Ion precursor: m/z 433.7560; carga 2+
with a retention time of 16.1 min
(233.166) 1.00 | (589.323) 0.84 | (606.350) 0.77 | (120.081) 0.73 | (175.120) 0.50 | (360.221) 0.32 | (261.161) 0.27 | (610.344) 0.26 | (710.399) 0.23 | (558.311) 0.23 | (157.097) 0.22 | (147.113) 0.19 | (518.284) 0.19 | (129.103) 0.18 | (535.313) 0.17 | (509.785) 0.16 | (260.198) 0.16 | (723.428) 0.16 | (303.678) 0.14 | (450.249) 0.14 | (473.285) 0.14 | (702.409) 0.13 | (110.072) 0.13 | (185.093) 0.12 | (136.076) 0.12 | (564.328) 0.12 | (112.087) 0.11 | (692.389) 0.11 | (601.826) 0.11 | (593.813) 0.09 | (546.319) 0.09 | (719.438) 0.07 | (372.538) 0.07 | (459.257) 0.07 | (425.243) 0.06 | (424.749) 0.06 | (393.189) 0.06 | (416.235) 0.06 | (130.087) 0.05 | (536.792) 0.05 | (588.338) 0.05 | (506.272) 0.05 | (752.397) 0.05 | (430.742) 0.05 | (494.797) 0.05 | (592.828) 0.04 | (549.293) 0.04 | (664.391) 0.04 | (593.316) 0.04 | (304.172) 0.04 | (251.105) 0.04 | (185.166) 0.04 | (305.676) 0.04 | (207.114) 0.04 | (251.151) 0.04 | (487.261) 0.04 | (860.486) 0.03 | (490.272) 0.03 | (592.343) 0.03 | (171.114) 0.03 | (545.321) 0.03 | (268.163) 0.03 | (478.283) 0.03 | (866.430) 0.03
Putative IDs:
  FIAGFRR | 0.98
Error: +6.0 ppm | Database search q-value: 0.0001 | From protein: Carbonic anhydrase (cynT, Q72B61) | Residues: 40-46 | Taxon: Nitratidesulfovibrio vulgaris | Residues the ladder does not order: G4-R6
Peak identities: 112.087 [imm(R-NH3)], 120.081 [imm(F)], 175.120 [y1], 233.166 [a2], 261.161 [b2], 268.163 [y4(2+)], 303.678 [y5(2+)], 360.221 [y6(2+)], 424.749 [p-H2O(2+)], 425.243 [p-NH3(2+)], 518.284 [b5-H2O], 535.313 [y4], 589.323 [y5-NH3], 606.350 [y5], 692.389 [b6], 702.409 [y6-NH3], 719.438 [y6]

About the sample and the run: The study's record names Nitratidesulfovibrio vulgaris str. Hildenborough and Methanococcus maripaludis S2. Sample details: material: whole cells; medium: CCMA medium, anaerobic, 37 °C; time: stationary phase. Protease: trypsin. For these measurements the instrument was Orbitrap Exploris 480 and fragmentation was done by HCD.